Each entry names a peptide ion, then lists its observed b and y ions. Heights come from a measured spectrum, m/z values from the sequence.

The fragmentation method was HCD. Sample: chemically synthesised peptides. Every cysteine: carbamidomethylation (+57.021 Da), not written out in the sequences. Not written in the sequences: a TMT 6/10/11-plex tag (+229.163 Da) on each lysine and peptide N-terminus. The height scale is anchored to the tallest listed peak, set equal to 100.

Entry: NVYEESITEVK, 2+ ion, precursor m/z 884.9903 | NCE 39
(344.213; 100) b1
(376.276; 69) y1
(443.282; 60) b2
(475.344; 41) y2
(604.387; 21) y3
(606.345; 36) b3
(705.434; 36) y4
(735.387; 35) b4
(818.518; 10) y5
(864.430; 35) b5
(905.551; 20) y6
(951.462; 35) b6
(1034.593; 13) y7
(1064.546; 14) b7
(1163.636; 10) y8
(1165.594; 9) b8
(1294.636; 12) b9
(1326.699; 18) y9
(1393.705; 5) b10
(1425.767; 6) y10

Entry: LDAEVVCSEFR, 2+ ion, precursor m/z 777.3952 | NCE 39
(175.119; 63) y1
(322.187; 100) y2
(343.254; 33) b1
(451.230; 6) y3
(458.281; 86) b2
(529.318; 18) b3
(538.262; 12) y4
(658.361; 88) b4
(698.293; 10) y5
(757.429; 70) b5
(797.361; 11) y6
(856.498; 34) b6
(896.429; 17) y7
(1016.528; 7) b7
(1025.472; 6) y8
(1096.509; 42) y9
(1103.560; 3) b8
(1211.536; 18) y10
(1232.603; 4) b9
(1379.671; 4) b10

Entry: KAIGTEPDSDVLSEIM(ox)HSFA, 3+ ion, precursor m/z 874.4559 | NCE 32
(294.218; 2) b1 2+
(324.155; 3) y3
(329.736; 5) b2 2+
(386.278; 16) b3 2+
(414.789; 5) b4 2+
(461.214; 28) y4
(465.313; 10) b5 2+
(529.834; 73) b6 2+
(578.361; 6) b7 2+
(587.428; 4) b1
(608.250; 10) y5
(635.874; 46) b8 2+
(658.465; 3) b2
(679.390; 5) b9 2+
(721.334; 4) y6
(736.904; 100) b10 2+
(771.549; 5) b3
(782.353; 2) y14 2+
(786.438; 92) b11 2+
(828.571; 2) b4
(842.980; 46) b12 2+
(850.376; 3) y7
(886.496; 19) b13 2+
(929.618; 4) b5
(951.017; 53) b14 2+
(1007.559; 21) b15 2+
(1050.492; 6) y9
(1058.661; 19) b6
(1081.077; 17) b16 2+
(1149.561; 2) y10
(1351.620; 2) y12
(1563.700; 2) y14
(1571.868; 2) b11

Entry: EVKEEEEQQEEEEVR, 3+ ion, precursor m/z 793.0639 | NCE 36
(175.119; 55) y1
(274.187; 100) y2
(359.213; 27) b1
(403.230; 18) y3
(408.273; 9) b3 2+
(458.281; 9) b2
(472.794; 27) b4 2+
(532.273; 27) y4
(537.316; 45) b5 2+
(601.837; 55) b6 2+
(661.315; 27) y5
(666.358; 45) b7 2+
(730.388; 45) b8 2+
(790.358; 18) y6
(794.417; 45) b9 2+
(858.938; 45) b10 2+
(918.416; 18) y7
(923.460; 45) b11 2+
(960.455; 9) y13 2+
(987.981; 45) b12 2+
(1009.989; 27) y14 2+
(1046.475; 18) y8
(1052.502; 55) b13 2+
(1102.036; 45) b14 2+
(1175.517; 27) y9
(1304.560; 18) y10
(1433.603; 9) y11
(1562.645; 9) y12

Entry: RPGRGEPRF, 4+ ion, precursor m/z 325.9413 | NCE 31
(166.086; 10) y1
(193.639; 23) b1 2+
(210.124; 6) y3 2+
(232.820; 8) b4 3+
(251.828; 5) b5 3+
(270.676; 11) b3 2+
(294.842; 31) b6 3+
(305.831; 6) y8 3+
(322.187; 10) y2
(327.193; 10) b7 3+
(377.238; 3) b5 2+
(381.206; 3) y6 2+
(409.717; 12) y7 2+
(419.240; 100) y3
(441.759; 4) b6 2+
(458.243; 41) y8 2+
(490.285; 13) b7 2+
(540.346; 4) b3
(605.304; 10) y5

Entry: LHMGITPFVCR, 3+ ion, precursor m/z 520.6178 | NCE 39
(175.119; 20) y1
(240.660; 26) b2 2+
(291.147; 1) y4 2+
(306.180; 21) b3 2+
(334.691; 100) b4 2+
(335.150; 9) y2
(339.673; 27) y5 2+
(343.254; 41) b1
(390.197; 2) y6 2+
(391.233; 4) b5 2+
(434.218; 21) y3
(441.757; 2) b6 2+
(480.313; 93) b2
(581.286; 34) y4
(611.354; 14) b3
(668.375; 50) b4
(678.339; 100) y5
(779.387; 21) y6
(781.459; 9) b5
(882.507; 4) b6
(892.471; 5) y7
(949.492; 10) y8

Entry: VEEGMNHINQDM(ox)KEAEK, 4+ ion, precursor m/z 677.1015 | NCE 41
(329.239; 13) b1
(376.276; 19) y1
(458.281; 15) b2
(505.318; 8) y2
(513.747; 35) b7 2+
(531.832; 9) y5 2+
(570.289; 4) b8 2+
(576.355; 18) y3
(587.324; 20) b3
(605.349; 4) y6 2+
(606.326; 2) y11 3+
(627.311; 9) b9 2+
(644.345; 37) b4
(662.863; 4) y7 2+
(705.398; 10) y4
(775.386; 43) b5
(777.377; 6) b16 3+
(783.914; 10) y9 2+
(840.456; 3) y10 2+
(889.429; 100) b6
(1026.488; 4) b7